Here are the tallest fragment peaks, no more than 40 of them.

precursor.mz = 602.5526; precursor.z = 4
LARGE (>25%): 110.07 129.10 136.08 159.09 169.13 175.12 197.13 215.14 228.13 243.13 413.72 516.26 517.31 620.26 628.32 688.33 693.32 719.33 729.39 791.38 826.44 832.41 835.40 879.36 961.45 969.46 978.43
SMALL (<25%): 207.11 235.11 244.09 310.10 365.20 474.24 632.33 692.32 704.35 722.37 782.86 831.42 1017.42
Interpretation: GGAHHLDLRPSNPNDPPDVTAAR [strong]
Mass error: +1.0 ppm
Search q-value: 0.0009
Protein: Dipeptidyl peptidase 2-like (LOC116302681, A0A6P8ILP8)
Precursor neutral mass: 2406.181 Da
Residues the ladder does not order: G1-N12, P13-D15, V19-A22
Annotation:
immonium H 110.07
y1 175.12
y7^2+ 365.20
y8^2+ 413.72
y5 517.31
b12^2+ 628.32
y6 632.33
y7 729.39
b15-NH3^2+ 782.86
b15^2+ 791.38
y8 826.44

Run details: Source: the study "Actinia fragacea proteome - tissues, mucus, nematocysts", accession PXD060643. The sample derives from Actinia fragacea. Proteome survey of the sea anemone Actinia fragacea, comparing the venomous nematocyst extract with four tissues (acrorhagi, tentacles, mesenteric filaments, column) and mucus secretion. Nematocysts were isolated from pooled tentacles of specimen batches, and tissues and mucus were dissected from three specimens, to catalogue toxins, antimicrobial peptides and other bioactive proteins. Sample conditions: extract: SDT buffer protein extract, trypsin digest. Protease for the digest: trypsin. Instrument used: Q Exactive HF.